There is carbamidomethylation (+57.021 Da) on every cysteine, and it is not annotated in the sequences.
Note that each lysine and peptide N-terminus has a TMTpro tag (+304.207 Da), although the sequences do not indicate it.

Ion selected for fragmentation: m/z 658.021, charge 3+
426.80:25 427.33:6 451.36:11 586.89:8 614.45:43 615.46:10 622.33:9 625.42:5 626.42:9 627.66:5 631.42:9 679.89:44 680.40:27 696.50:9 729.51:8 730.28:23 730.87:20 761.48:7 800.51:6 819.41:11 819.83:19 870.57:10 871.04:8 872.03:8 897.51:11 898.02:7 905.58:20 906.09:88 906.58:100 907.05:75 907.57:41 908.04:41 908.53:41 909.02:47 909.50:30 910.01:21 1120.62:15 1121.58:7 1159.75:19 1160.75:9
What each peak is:
mz,ion
451.36,y1 +K
614.45,y2 +Y
729.51,y3 +D
800.51,y4 +A
1120.62,y6 +CC
426.80,b2^2 +KD
586.89,b4^2 +CC
622.33,b5^2 +A
679.89,b6^2 +D
761.48,b7^2 +Y
615.46,y2 M+1
1121.58,y6 M+1
Possible identities:
* KDCCADYK (prob. 0.90)
PTMs: only the fixed ones
Molecular formula: C66[13C]21H141N15[15N]6O25S2
Monoisotopic mass: 1971.0376 Da
Share of listed intensity explained: 21%
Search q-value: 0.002
Precursor neutral mass: 1971.041 Da

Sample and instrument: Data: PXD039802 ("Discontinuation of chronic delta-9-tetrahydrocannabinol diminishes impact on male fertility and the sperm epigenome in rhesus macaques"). The sample was prepared from Macaca mulatta. Recorded for this sample: run type: fraction series; material: seminal fluid; mixed conditions: pre-THC, moderate THC, heavy THC and post-discontinuation samples plus pooled reference. The protease used was trypsin. The data come from Orbitrap Fusion. Expect fragment mass errors of up to 0.5 m/z.